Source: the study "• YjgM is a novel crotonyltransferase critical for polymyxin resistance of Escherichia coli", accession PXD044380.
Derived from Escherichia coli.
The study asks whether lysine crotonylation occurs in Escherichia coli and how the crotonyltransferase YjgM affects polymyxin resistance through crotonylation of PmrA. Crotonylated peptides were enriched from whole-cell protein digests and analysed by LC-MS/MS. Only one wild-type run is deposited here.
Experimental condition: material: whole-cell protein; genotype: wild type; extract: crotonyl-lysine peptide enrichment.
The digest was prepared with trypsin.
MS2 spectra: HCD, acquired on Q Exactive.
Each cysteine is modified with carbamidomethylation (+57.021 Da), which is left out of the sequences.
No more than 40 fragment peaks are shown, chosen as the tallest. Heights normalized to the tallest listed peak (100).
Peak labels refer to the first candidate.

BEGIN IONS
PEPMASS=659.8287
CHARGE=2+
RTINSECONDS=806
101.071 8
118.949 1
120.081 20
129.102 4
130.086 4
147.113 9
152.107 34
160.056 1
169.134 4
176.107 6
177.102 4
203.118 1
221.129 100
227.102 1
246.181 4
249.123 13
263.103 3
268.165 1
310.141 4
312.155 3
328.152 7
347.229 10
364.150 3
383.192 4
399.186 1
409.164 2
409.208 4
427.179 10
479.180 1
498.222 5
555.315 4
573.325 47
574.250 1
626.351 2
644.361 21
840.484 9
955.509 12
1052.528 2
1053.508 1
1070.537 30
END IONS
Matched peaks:
y1 +K: 147.113
y2 +V: 246.181
y3 +T: 347.229
y5 +PE: 573.325
y6 +A: 644.361
y7 +K[Crotonyl]: 840.484
y8 +D: 955.509
y9 +D: 1070.537
b2 +TF: 249.123
b3 +D: 364.150
b4 +D: 479.180
y1-H2O: 129.102
y1-NH3: 130.086
y5-H2O: 555.315
y6-H2O: 626.351
y9-H2O: 1052.528
y9-NH3: 1053.508
a2: 221.129
internal-PE: 227.102
internal-FD: 263.103
internal-K[Crotonyl]A: 268.165
internal-PET-H2O: 310.141
internal-DK[Crotonyl]: 312.155
internal-PET: 328.152
internal-DK[Crotonyl]A: 383.192
internal-APET: 399.186
internal-DDK[Crotonyl]: 427.179
internal-DDK[Crotonyl]A: 498.222
internal-FDDK[Crotonyl]: 574.250
immonium F: 120.081
Plausible peptides: {"TFDDK[Crotonyl]APETVK": "secure"}
Molecular formula: C59H91N13O21; Theoretical neutral mass: 1317.6452 Da; Bond coverage: 8 of 10; From protein: Peptidyl-prolyl cis-trans isomerase B (ppiB, P23869); Precursor neutral mass: 1317.643 Da; Residues whose order the peaks leave open: T1-F2, P7-E8